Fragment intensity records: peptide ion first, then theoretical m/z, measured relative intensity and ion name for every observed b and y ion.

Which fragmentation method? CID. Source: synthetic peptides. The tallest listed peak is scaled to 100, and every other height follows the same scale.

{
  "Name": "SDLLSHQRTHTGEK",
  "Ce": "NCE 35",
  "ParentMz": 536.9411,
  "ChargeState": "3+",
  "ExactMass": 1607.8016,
  "peakList": [[203.07, 7, "b2+"], [276.16, 1, "y2+"], [286.15, 1, "y5++"], [316.15, 20, "b3+"], [327.17, 1, "b6++"], [333.18, 2, "y3+"], [336.67, 1, "y6++"], [391.20, 1, "b7++"], [414.72, 4, "y7++"], [429.23, 4, "b4+"], [434.22, 4, "y4+"], [469.25, 1, "b8++"], [478.75, 15, "y8++"], [516.27, 7, "b5+"], [519.77, 7, "b9++"], [547.28, 16, "y9++"], [571.28, 2, "y5+"], [588.30, 2, "b10++"], [590.79, 100, "y10++"], [638.82, 18, "b11++"], [647.34, 87, "y11++"], [653.33, 3, "b6+"], [667.33, 4, "b12++"], [672.33, 3, "y6+"], [703.88, 68, "y12++"], [731.86, 36, "b13++"], [761.39, 9, "y13++"], [781.38, 1, "b7+"], [828.43, 1, "y7+"], [937.48, 1, "b8+"], [956.49, 1, "y8+"], [1038.53, 1, "b9+"]]
}

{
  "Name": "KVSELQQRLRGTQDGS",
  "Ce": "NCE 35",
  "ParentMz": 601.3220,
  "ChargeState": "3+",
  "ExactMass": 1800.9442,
  "peakList": [[222.63, 1, "b4++"], [228.17, 1, "b2+"], [278.10, 1, "y3+"], [279.17, 1, "b5++"], [315.20, 1, "b3+"], [343.20, 1, "b6++"], [406.16, 1, "y4+"], [407.23, 1, "b7++"], [417.21, 1, "y8++"], [444.25, 1, "b4+"], [485.28, 1, "b8++"], [495.26, 1, "y9++"], [507.20, 1, "y5+"], [541.82, 26, "b9++"], [557.33, 2, "b5+"], [559.29, 2, "y10++"], [564.23, 1, "y6+"], [619.87, 2, "b10++"], [623.32, 2, "y11++"], [648.38, 1, "b11++"], [679.86, 14, "y12++"], [685.39, 1, "b6+"], [698.90, 1, "b12++"], [720.33, 1, "y7+"], [744.38, 8, "y13++"], [762.93, 2, "b13++"], [787.90, 100, "y14++"], [813.45, 1, "b7+"], [820.45, 6, "b14++"], [833.41, 2, "y8+"], [837.43, 91, "y15++"], [848.96, 4, "b15++"], [969.55, 1, "b8+"], [989.51, 1, "y9+"], [1082.63, 1, "b9+"], [1117.57, 1, "y10+"], [1295.75, 1, "b11+"], [1396.80, 1, "b12+"]]
}

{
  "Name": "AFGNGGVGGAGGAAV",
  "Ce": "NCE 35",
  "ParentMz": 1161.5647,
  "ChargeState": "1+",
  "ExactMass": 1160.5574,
  "peakList": [[390.18, 2, "b4+"], [502.26, 3, "y7+"], [504.22, 2, "b6+"], [559.28, 58, "y8+"], [603.29, 5, "b7+"], [658.35, 9, "y9+"], [660.31, 4, "b8+"], [715.37, 16, "y10+"], [717.33, 6, "b9+"], [772.39, 31, "y11+"], [788.37, 4, "b10+"], [845.39, 10, "b11+"], [886.44, 29, "y12+"], [902.41, 23, "b12+"], [943.46, 83, "y13+"], [973.45, 79, "b13+"], [1044.49, 100, "b14+"], [1090.53, 3, "y14+"]]
}

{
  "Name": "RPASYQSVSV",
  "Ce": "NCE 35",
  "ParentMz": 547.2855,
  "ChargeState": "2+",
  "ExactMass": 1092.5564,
  "peakList": [[205.12, 26, "y2+"], [254.16, 1, "b2+"], [288.15, 1, "b5++"], [304.19, 2, "y3+"], [325.20, 2, "b3+"], [352.18, 1, "b6++"], [391.22, 3, "y4+"], [395.70, 5, "b7++"], [412.23, 3, "b4+"], [445.23, 19, "b8++"], [488.75, 100, "b9++"], [519.28, 5, "y5+"], [575.29, 3, "b5+"], [682.34, 2, "y6+"], [703.35, 11, "b6+"], [769.37, 1, "y7+"], [790.38, 9, "b7+"], [840.41, 1, "y8+"], [889.45, 62, "b8+"], [937.46, 1, "y9+"], [976.48, 6, "b9+"]]
}

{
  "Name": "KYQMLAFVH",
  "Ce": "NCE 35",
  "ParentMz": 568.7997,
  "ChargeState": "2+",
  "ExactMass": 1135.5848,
  "peakList": [[237.13, 2, "y4++"], [255.15, 8, "y2+"], [276.14, 1, "b4++"], [292.17, 9, "b2+"], [293.67, 1, "y5++"], [359.19, 1, "y6++"], [368.20, 1, "b6++"], [402.21, 19, "y3+"], [420.22, 3, "b3+"], [423.22, 3, "y7++"], [473.25, 20, "y4+"], [491.26, 2, "b8++"], [504.75, 5, "y8++"], [551.26, 14, "b4+"], [586.33, 11, "y5+"], [664.35, 11, "b5+"], [717.38, 22, "y6+"], [735.39, 18, "b6+"], [845.43, 20, "y7+"], [882.45, 18, "b7+"], [981.52, 100, "b8+"], [1008.50, 59, "y8+"]]
}

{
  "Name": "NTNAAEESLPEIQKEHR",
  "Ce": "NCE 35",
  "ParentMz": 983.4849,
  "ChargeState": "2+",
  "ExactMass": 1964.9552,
  "peakList": [[312.18, 7, "y2+"], [330.14, 1, "b3+"], [401.18, 4, "b4+"], [441.22, 4, "y3+"], [472.22, 2, "b5+"], [518.78, 2, "y8++"], [569.32, 6, "y4+"], [575.32, 1, "y9++"], [601.26, 3, "b6+"], [618.84, 1, "y10++"], [683.36, 3, "y11++"], [697.37, 10, "y5+"], [730.30, 2, "b7+"], [747.88, 1, "y12++"], [763.38, 1, "b14++"], [783.40, 8, "y13++"], [810.46, 10, "y6+"], [817.33, 2, "b8+"], [818.92, 4, "y14++"], [875.94, 10, "y15++"], [896.43, 7, "b16++"], [926.46, 5, "y16++"], [930.42, 5, "b9+"], [939.50, 4, "y7+"], [1027.47, 1, "b10+"], [1036.55, 100, "y8+"], [1149.64, 12, "y9+"], [1156.51, 1, "b11+"], [1236.67, 21, "y10+"], [1269.60, 1, "b12+"], [1365.71, 11, "y11+"], [1397.65, 1, "b13+"], [1494.75, 8, "y12+"], [1525.75, 1, "b14+"], [1565.79, 4, "y13+"], [1636.83, 3, "y14+"], [1654.79, 4, "b15+"], [1750.87, 1, "y15+"], [1791.85, 4, "b16+"], [1851.92, 1, "y16+"]]
}

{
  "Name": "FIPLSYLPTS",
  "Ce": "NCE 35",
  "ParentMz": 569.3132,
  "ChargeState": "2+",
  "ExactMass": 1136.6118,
  "peakList": [[207.10, 7, "y2+"], [261.16, 11, "b2+"], [304.15, 20, "y3+"], [358.21, 19, "b3+"], [417.23, 100, "y4+"], [471.30, 17, "b4+"], [558.33, 19, "b5+"], [580.30, 4, "y5+"], [667.33, 6, "y6+"], [721.39, 92, "b6+"], [780.41, 7, "y7+"], [834.48, 29, "b7+"], [877.47, 16, "y8+"], [931.53, 1, "b8+"], [990.55, 1, "y9+"], [1032.58, 32, "b9+"]]
}

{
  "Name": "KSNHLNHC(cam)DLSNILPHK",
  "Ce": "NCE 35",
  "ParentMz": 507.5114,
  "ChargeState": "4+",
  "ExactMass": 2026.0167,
  "peakList": [[147.11, 1, "y1+"], [156.42, 1, "b4+++"], [191.12, 3, "y3++"], [194.11, 1, "b5+++"], [203.14, 2, "y5+++"], [216.13, 1, "b2+"], [232.13, 1, "b6+++"], [234.12, 1, "b4++"], [241.15, 1, "y6+++"], [247.66, 5, "y4++"], [270.16, 1, "y7+++"], [284.17, 7, "y2+"], [290.66, 1, "b5++"], [304.20, 5, "y5++"], [307.86, 1, "y8+++"], [330.18, 2, "b3+"], [331.16, 1, "b8+++"], [346.20, 1, "y9+++"], [347.69, 2, "b6++"], [361.22, 9, "y6++"], [369.50, 8, "b9+++"], [381.22, 76, "y3+"], [404.74, 4, "y7++"], [407.19, 8, "b10+++"], [416.21, 16, "b7++"], [436.20, 10, "b11+++"], [445.23, 11, "y11+++"], [467.24, 5, "b4+"], [474.22, 12, "b12+++"], [483.24, 3, "y12+++"], [494.31, 48, "y4+"], [496.23, 31, "b8++"], [518.79, 2, "y9++"], [520.94, 2, "y13+++"], [553.74, 18, "b9++"], [566.62, 2, "y14+++"], [580.32, 3, "b5+"], [598.81, 4, "y10++"], [604.64, 2, "y15+++"], [607.39, 11, "y5+"], [610.29, 16, "b10++"], [627.64, 15, "b16+++"], [633.65, 32, "y16+++"], [653.80, 21, "b11++"], [667.34, 6, "y11++"], [694.36, 4, "b6+"], [710.82, 100, "b12++"], [721.44, 7, "y6+"], [724.36, 4, "y12++"], [767.36, 82, "b13++"], [808.47, 4, "y7+"], [823.91, 3, "b14++"], [831.42, 1, "b7+"], [849.43, 1, "y14++"], [872.43, 1, "b15++"], [906.45, 1, "y15++"], [921.55, 1, "y8+"], [940.96, 1, "b16++"], [949.97, 1, "y16++"], [1036.58, 1, "y9+"], [1106.48, 1, "b9+"], [1196.61, 1, "y10+"]]
}

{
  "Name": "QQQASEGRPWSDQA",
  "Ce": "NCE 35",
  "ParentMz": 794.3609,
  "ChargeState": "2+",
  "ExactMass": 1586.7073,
  "peakList": [[257.12, 5, "b2+"], [333.14, 4, "y3+"], [385.18, 4, "b3+"], [420.17, 9, "y4+"], [430.21, 1, "y7++"], [443.21, 1, "b8++"], [456.22, 4, "b4+"], [458.72, 1, "y8++"], [523.24, 1, "y9++"], [543.25, 4, "b5+"], [566.75, 2, "y10++"], [602.27, 5, "y11++"], [606.25, 2, "y5+"], [628.29, 2, "b11++"], [666.30, 13, "y12++"], [672.29, 10, "b6+"], [685.81, 14, "b12++"], [703.30, 100, "y6+"], [729.32, 3, "b7+"], [730.33, 14, "y13++"], [749.84, 43, "b13++"], [859.41, 9, "y7+"], [885.42, 36, "b8+"], [916.43, 60, "y8+"], [982.47, 1, "b9+"], [1045.47, 22, "y9+"], [1132.50, 31, "y10+"], [1168.55, 8, "b10+"], [1203.54, 19, "y11+"], [1255.58, 3, "b11+"], [1331.60, 14, "y12+"], [1370.61, 9, "b12+"], [1459.66, 1, "y13+"], [1498.67, 1, "b13+"]]
}

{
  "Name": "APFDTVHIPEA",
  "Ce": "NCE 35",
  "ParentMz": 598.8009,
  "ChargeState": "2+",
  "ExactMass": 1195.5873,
  "peakList": [[169.10, 1, "b2+"], [219.10, 1, "y2+"], [316.15, 66, "y3+"], [316.17, 66, "b3+"], [333.18, 1, "y6++"], [383.71, 1, "y7++"], [384.69, 2, "b7++"], [429.23, 9, "y4+"], [431.19, 6, "b4+"], [441.22, 3, "y8++"], [441.23, 3, "b8++"], [489.76, 7, "b9++"], [514.76, 8, "y9++"], [532.24, 3, "b5+"], [554.28, 48, "b10++"], [563.28, 45, "y10++"], [566.29, 10, "y5+"], [631.31, 4, "b6+"], [665.36, 4, "y6+"], [766.41, 7, "y7+"], [768.37, 12, "b7+"], [881.44, 100, "y8+"], [881.45, 100, "b8+"], [978.50, 1, "b9+"], [1028.50, 14, "y9+"], [1107.55, 1, "b10+"], [1125.56, 1, "y10+"]]
}